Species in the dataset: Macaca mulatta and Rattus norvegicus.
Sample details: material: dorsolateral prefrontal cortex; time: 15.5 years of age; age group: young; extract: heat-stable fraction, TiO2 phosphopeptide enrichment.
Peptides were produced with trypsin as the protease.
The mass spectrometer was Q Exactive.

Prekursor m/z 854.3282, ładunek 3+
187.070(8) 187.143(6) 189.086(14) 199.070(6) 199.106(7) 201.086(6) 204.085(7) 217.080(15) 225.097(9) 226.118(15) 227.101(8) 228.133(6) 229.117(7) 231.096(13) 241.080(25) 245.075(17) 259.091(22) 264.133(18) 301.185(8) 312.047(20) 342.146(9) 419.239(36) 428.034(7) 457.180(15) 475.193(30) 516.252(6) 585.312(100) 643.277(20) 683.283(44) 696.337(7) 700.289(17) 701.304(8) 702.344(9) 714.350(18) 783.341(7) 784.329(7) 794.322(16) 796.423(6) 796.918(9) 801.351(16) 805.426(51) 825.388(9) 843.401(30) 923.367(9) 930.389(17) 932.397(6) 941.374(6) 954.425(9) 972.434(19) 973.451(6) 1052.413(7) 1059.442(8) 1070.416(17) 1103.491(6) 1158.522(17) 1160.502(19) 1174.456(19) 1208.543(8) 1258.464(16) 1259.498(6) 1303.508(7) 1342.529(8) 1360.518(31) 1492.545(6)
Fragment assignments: 187.070 (int(EG)) | 199.106 (int(EP-CO)) | 217.080 (int(ED-CO)) | 225.097 (b2+) | 226.118 (int(PAG)) | 227.101 (int(EP)) | 231.096 (int(TE)) | 241.080 (int(EE-H2O)) | 245.075 (int(ED)) | 259.091 (int(EE)) | 342.146 (y5++) | 419.239 (y3+) | 457.180 (b4-H2O+) | 475.193 (b4+) | 585.312 (y5-H3PO4+) | 643.277 (b6+) | 683.283 (y5+) | 714.350 (y6-H3PO4+) | 783.341 (b8-H2O+) | 794.322 (y6-H2O+) | 801.351 (b8+) | 843.401 (y7-H3PO4+) | 923.367 (y7-H2O+) | 930.389 (b9+) | 941.374 (y7+) | 972.434 (y8-H3PO4+) | 1052.413 (y8-H2O+) | 1059.442 (b10+) | 1070.416 (y8+) | 1103.491 (y9-H3PO4+) | 1160.502 (y10-H3PO4+) | 1174.456 (b11+) | 1258.464 (y10+) | 1303.508 (b12+) | 1342.529 (b13-H2O+) | 1360.518 (b13+)
Rank 1: HSSYPAGTEEDEGMEEEPS[+79.9663]PFR
Confidence: 0.99
Runners-up: none found
Mods: phosphorylation on S19
Elemental formula: C104H150N27O45PS
Calculated mass: 2559.9737 Da
Mass error: -4.3 ppm
Precursor neutral mass: 2559.963 Da
Stretches of unproven order: H1-S2, S3-Y4, P5-A6, G7-T8, P18-S19, P20-R22